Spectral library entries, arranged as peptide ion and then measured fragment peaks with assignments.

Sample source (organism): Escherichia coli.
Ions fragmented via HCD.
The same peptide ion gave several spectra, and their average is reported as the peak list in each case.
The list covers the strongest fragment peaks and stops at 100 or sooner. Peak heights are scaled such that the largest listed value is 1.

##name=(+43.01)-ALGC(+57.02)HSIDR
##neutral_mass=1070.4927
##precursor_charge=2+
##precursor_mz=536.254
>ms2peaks
101.071 : 0.043
110.072 : 0.243 immonium H
115.050 : 0.115 b1
120.081 : 0.189
127.086 : 0.109
129.066 : 0.076
129.102 : 0.280
130.086 : 0.063
133.043 : 0.092 immonium C(cam)
136.076 : 0.077
147.113 : 0.091
149.044 : 0.104
156.077 : 0.058
157.061 : 0.179
157.133 : 0.230
158.092 : 0.057 y1-NH3
167.056 : 0.090
173.128 : 0.080
174.087 : 0.179
175.119 : 0.678 y1
176.107 : 0.172
180.102 : 0.052
184.072 : 0.141
185.128 : 0.089
201.123 : 0.066
202.082 : 0.293
215.139 : 0.051
228.134 : 0.126 b2
239.094 : 0.041
240.134 : 0.174
255.108 : 0.040
258.143 : 0.090
262.117 : 0.047
269.160 : 0.075
270.145 : 0.039
276.155 : 0.072
281.049 : 0.134
285.156 : 0.079 b3
286.152 : 0.068
287.175 : 0.103
288.203 : 0.250
289.191 : 0.083
290.146 : 0.063 y2
290.194 : 0.170
297.155 : 0.096
298.139 : 0.061
299.061 : 0.665
304.162 : 0.079
305.160 : 0.048 y5-H2O(2+)
314.164 : 0.215 y5(2+)
318.144 : 0.084
318.187 : 0.100
319.147 : 0.113
329.169 : 0.190
335.207 : 0.044
344.977 : 0.079
351.190 : 0.120
359.028 : 0.072
370.688 : 0.055
371.229 : 0.137
388.169 : 0.170
394.181 : 0.137 y6(2+)
403.230 : 0.077 y3
405.174 : 0.090
406.179 : 0.139
413.684 : 0.046 y7-H2O(2+)
415.037 : 0.181
416.213 : 0.069
422.690 : 0.413 y7(2+)
431.234 : 0.112
432.231 : 0.076
470.225 : 0.046 y8-H2O(2+)
472.278 : 0.222
475.286 : 0.116
479.232 : 0.374 y8(2+)
490.262 : 0.377 y4
497.232 : 0.041
501.251 : 0.042
514.751 : 0.464
519.260 : 0.069
527.740 : 0.125 parent-NH3(2+)
560.279 : 0.062
564.243 : 0.073
604.320 : 0.117
627.321 : 0.361 y5
640.302 : 0.063
651.276 : 0.143
657.331 : 1.000
701.373 : 0.340
714.352 : 0.114
758.379 : 0.436
787.348 : 0.139 y6
798.343 : 0.117
814.456 : 0.086
844.372 : 0.630 y7
869.386 : 0.102
870.378 : 0.057
871.463 : 0.181
957.455 : 0.042 y8
968.474 : 0.046
//
P(correct): 0.99

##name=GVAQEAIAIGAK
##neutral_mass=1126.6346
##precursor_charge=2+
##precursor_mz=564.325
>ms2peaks
101.071 : 0.114 immonium Q
102.055 : 0.166 immonium E
104.053 : 0.080
110.072 : 0.588
120.081 : 0.689
127.087 : 0.220
129.102 : 1.000 a2
130.065 : 0.087
130.086 : 0.246 y1-NH3
133.043 : 0.092
136.076 : 0.700
143.118 : 0.423
147.113 : 0.360 y1
157.097 : 0.184 b2
157.133 : 0.089
158.092 : 0.075
159.078 : 0.045
159.092 : 0.331
169.133 : 0.083
173.092 : 0.131
173.128 : 0.087
175.119 : 0.466
177.102 : 0.154
183.077 : 0.078
183.112 : 0.067
185.165 : 0.104
187.107 : 0.066
187.144 : 0.221
197.128 : 0.109
199.181 : 0.293
200.103 : 0.127
200.139 : 0.065 a3
201.086 : 0.115
201.124 : 0.143 y2-NH3
215.139 : 0.136
218.149 : 0.079 y2
227.175 : 0.100
228.133 : 0.072 b3
229.118 : 0.075
230.113 : 0.044
231.096 : 0.085
232.140 : 0.210
233.165 : 0.159
239.113 : 0.070
244.165 : 0.085
256.129 : 0.088
258.145 : 0.082 y3-NH3
261.158 : 0.077
267.109 : 0.140
275.171 : 0.132 y3
280.166 : 0.104
283.144 : 0.274
284.124 : 0.084
292.678 : 0.078
294.181 : 0.071
311.137 : 0.091
325.186 : 0.071
331.208 : 0.215
342.212 : 0.102
351.682 : 0.086
401.212 : 0.124
428.289 : 0.186
441.754 : 0.070 y9-H2O(2+)
444.293 : 0.367
454.228 : 0.039
456.249 : 0.095
457.773 : 0.093
459.290 : 0.098 y5
460.950 : 0.124
465.259 : 0.042
478.732 : 0.084
483.744 : 0.039
502.260 : 0.115
522.292 : 0.041
527.326 : 0.042
542.828 : 0.100
543.364 : 0.153
554.305 : 0.078
555.323 : 0.237 parent-H2O(2+)
556.318 : 0.042
584.354 : 0.344
615.343 : 0.081
638.333 : 0.039
643.410 : 0.151 y7
655.358 : 0.299
657.406 : 0.366
686.354 : 0.041
730.375 : 0.125
742.420 : 0.298
772.457 : 0.187 y8
786.448 : 0.531
818.402 : 0.136
819.414 : 0.184
851.427 : 0.039
853.506 : 0.081
883.484 : 0.070 y9-NH3
928.492 : 0.109
940.515 : 0.130
971.549 : 0.077 y10
989.488 : 0.081
//
P(correct): 0.99